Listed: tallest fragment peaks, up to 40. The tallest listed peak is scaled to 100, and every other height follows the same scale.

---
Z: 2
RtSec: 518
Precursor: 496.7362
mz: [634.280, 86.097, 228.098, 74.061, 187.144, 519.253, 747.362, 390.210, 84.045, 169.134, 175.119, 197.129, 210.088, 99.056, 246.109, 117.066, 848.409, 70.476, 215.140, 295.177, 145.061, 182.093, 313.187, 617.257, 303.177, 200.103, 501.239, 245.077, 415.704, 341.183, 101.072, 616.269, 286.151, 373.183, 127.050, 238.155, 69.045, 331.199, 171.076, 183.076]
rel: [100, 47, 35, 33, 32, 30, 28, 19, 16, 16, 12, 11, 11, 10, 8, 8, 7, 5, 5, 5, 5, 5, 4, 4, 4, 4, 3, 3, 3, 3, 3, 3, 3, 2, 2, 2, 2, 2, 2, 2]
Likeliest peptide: GSTIDESQR
Estimated confidence: 0.99
Modified residues: none | Formula: C38H65N13O18 | Monoisotopic mass: 991.4571 Da | Precursor error: +0.8 ppm | Intensity explained: 86% | Backbone bonds with an ion: 7 of 8 | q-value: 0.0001 | Precursor neutral mass: 991.458 Da | Residues the ladder does not order: G1-S2
Explained peaks:
* 74.061 = Imm-T
* 84.045 = Imm-E-H2O
* 86.097 = Imm-L/I
* 101.072 = Imm-Q
* 117.066 = a2
* 127.050 = b2-H2O
* 145.061 = b2
* 175.119 = y1
* 187.144 = internal TI-CO
* 197.129 = internal TI-H2O
* 215.140 = internal TI
* 228.098 = b3-H2O
* 245.077 = internal DE
* 246.109 = b3
* 286.151 = y2-NH3
* 303.177 = y2
* 341.183 = b4-H2O
* 373.183 = y3-NH3
* 390.210 = y3
* 415.704 = y7-H2O(2+)
* 501.239 = y4-H2O
* 519.253 = y4
* 616.269 = y5-H2O
* 617.257 = y5-NH3
* 634.280 = y5
* 747.362 = y6
* 848.409 = y7

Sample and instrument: Digestion: trypsin. The fragmentation method was HCD.